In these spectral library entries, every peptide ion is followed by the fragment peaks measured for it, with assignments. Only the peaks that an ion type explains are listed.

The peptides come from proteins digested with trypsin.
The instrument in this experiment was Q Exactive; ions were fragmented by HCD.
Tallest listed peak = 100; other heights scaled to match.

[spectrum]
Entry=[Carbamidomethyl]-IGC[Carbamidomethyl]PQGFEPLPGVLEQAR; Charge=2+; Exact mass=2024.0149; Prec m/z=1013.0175
143.118 (30) (a1)
171.113 (10) (b1)
175.119 (31) (y1)
200.139 (27) (a2)
226.119 (21) (PQ internal)
228.134 (42) (b2)
254.148 (10) (PGV internal)
283.140 (12) (PQG internal)
388.164 (46) (b3)
559.249 (38) (PQGFE internal)
613.268 (15) (b5)
616.347 (12) (y5)
670.294 (17) (b6)
789.370 (12) (a7)
800.336 (13) (b7-NH3)
810.926 (10) (y15-NH3++)
817.357 (12) (b7)
819.437 (80) (y15++)
869.484 (76) (y8)
890.458 (11) (y16-H2O++)
899.458 (18) (y16++)
946.410 (26) (b8)
1004.498 (13) (prec-NH3++)
1079.622 (100) (y10)
1156.537 (10) (b10)
1208.666 (43) (y11)
1355.735 (21) (y12)
1412.752 (39) (y13)
1637.869 (42) (y15)
Conf.: good, 85%

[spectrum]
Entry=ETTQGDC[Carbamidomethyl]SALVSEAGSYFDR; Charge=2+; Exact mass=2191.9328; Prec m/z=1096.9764
175.119 (20) (y1)
212.103 (8) (TQ-H2O internal)
213.087 (4) (b2-H2O)
230.113 (8) (TQ internal)
231.098 (3) (b2)
290.145 (6) (y2)
313.152 (3) (TTQ-H2O internal)
314.134 (6) (b3-H2O)
331.162 (3) (TTQ internal)
402.161 (5) (TQGD internal)
437.215 (10) (y3)
460.204 (2) (b4)
499.213 (4) (b5-H2O)
600.277 (10) (y4)
614.239 (8) (b6-H2O)
632.253 (4) (b6)
687.309 (7) (y5)
744.330 (27) (y6)
815.366 (28) (y7)
922.400 (3) (y17-H2O++)
931.408 (4) (y17++)
932.334 (7) (b9-H2O)
944.405 (16) (y8)
972.922 (2) (y18-H2O++)
1013.427 (5) (y9-H2O)
1031.442 (100) (y9)
1045.419 (7) (b10-H2O)
1063.430 (7) (b10)
1112.496 (3) (y10-H2O)
1130.510 (46) (y10)
1144.487 (6) (b11-H2O)
1162.502 (6) (b11)
1243.595 (30) (y11)
1314.633 (19) (y12)
1401.667 (17) (y13)
1561.694 (14) (y14)
1676.718 (8) (y15)
1733.745 (26) (y16)
1861.786 (2) (y17)
Conf.: firm, 99%

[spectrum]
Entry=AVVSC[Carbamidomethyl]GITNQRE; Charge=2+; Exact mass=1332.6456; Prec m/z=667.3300
101.071 (26) (Q immonium)
102.055 (13) (E immonium)
133.043 (7) (C(cam) immonium)
143.118 (74) (a2)
148.060 (12) (y1)
171.113 (100) (b2)
270.180 (32) (b3)
304.161 (11) (y2)
357.212 (12) (b4)
432.221 (11) (y3)
489.229 (19) (y8++)
546.264 (21) (y4)
647.309 (59) (y5)
658.816 (14) (prec-NH3++)
760.391 (16) (y6)
817.415 (82) (y7)
977.441 (43) (y8)
1064.478 (92) (y9)
1163.551 (32) (y10)
Conf.: firm, 99%

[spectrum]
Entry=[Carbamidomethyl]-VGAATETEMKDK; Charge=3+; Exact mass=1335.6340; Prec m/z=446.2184
101.071 (7) (GA-CO internal)
102.055 (8) (E immonium)
115.087 (3) (AA-CO internal)
129.066 (10) (GA internal)
129.102 (100) (a1)
130.086 (4) (y1-NH3)
143.082 (1) (AA internal)
145.097 (3) (AT-CO internal)
147.112 (8) (y1)
155.082 (8) (AT-H2O internal)
173.091 (4) (AT internal)
186.123 (4) (a2)
187.107 (3) (y3-NH3++)
200.103 (6) (GAA internal)
203.102 (4) (TE-CO internal)
213.087 (3) (TE-H2O internal)
214.118 (8) (b2)
231.097 (6) (TE internal)
244.129 (3) (y2-H2O)
260.142 (1) (MK internal)
262.138 (5) (y2)
285.155 (5) (b3)
301.150 (3) (GAAT internal)
316.657 (1) (y5-H2O++)
356.191 (4) (b4)
376.186 (2) (y6++)
390.236 (5) (y3)
431.701 (4) (y7-H2O++)
439.228 (6) (b5-H2O)
457.241 (1) (b5)
482.225 (3) (y8-H2O++)
491.232 (7) (y8++)
517.745 (4) (y9-H2O++)
521.273 (9) (y4)
526.749 (10) (y9++)
553.262 (1) (y10-H2O++)
553.761 (1) (y10-NH3++)
562.264 (3) (y10++)
581.773 (3) (y11-H2O++)
582.274 (3) (y11-H2O++ iso1)
590.778 (8) (y11++)
632.303 (3) (y5-H2O)
650.319 (5) (y5)
751.365 (15) (y6)
862.391 (1) (y7-H2O)
880.405 (8) (y7)
963.441 (1) (y8-H2O)
981.448 (5) (y8)
1035.450 (2) (y9-NH3)
1052.476 (3) (y9)
Conf.: good, 90%